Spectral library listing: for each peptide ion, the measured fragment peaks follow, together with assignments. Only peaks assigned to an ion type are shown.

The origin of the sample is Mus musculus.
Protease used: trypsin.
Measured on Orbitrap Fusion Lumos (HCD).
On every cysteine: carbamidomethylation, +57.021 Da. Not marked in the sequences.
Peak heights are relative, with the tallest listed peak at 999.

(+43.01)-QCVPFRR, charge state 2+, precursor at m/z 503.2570
172.071 (372) b1
175.119 (548) y1
279.661 (106) y4-NH3++
288.173 (237) y4++
332.101 (315) b2
494.742 (999) prec-NH3++
558.315 (765) y4-NH3
575.341 (344) y4
817.410 (175) y6-NH3
Match confidence: probable, 85%

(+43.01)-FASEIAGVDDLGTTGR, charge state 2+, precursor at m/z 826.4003
163.087 (73) a1
191.082 (150) b1
232.140 (80) y2
262.119 (336) b2
330.164 (82) internal-SEI
331.141 (252) b3-H2O
349.150 (94) b3
460.183 (534) b4-H2O
478.194 (340) b4
491.255 (127) y5
591.278 (277) b5
604.343 (206) y6
719.366 (149) y7
834.396 (391) y8
933.466 (107) y9
990.484 (999) y10
1061.520 (766) y11
1174.617 (260) y12
1390.686 (102) y14
Match confidence: probable, 90%